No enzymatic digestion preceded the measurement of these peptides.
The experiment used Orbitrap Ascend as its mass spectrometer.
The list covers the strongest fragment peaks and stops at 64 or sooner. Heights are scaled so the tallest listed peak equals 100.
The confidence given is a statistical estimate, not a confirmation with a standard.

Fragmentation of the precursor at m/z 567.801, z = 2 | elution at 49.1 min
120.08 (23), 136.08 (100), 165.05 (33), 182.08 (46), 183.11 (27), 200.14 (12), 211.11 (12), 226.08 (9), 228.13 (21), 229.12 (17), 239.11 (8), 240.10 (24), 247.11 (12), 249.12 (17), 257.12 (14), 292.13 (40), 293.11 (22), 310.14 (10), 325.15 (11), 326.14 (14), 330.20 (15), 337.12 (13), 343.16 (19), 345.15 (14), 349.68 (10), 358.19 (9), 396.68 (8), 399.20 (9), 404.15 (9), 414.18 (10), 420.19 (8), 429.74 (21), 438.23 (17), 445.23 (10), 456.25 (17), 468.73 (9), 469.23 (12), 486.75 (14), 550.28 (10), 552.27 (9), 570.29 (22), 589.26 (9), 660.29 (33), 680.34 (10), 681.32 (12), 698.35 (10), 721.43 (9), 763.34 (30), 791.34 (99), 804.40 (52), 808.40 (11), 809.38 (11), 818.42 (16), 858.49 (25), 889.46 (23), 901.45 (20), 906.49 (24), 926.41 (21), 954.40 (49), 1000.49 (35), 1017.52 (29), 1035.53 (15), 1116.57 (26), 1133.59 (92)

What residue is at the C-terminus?
V, valine.

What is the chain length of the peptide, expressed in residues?
Peptide length = 9 residues.

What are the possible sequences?
FEHKLYAQV, firm, 99%

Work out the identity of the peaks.
721.43 is y6, 858.49 is y7, 429.74 is y7^2, 414.18 is b3, 818.42 is b6, 889.46 is b7, 445.23 is b7^2, 1017.52 is b8, 229.12 is y2-NH3, 1000.49 is b8-NH3, 249.12 is a2, 120.08 is immonium F, 136.08 is immonium Y
Probable co-eluting peptide: QVDLNQQQY (2+), giving 182.08 is y1, 228.13 is b2, 310.14 is y2, 343.16 is b3, 456.25 is b4, 570.29 is b5, 698.35 is b6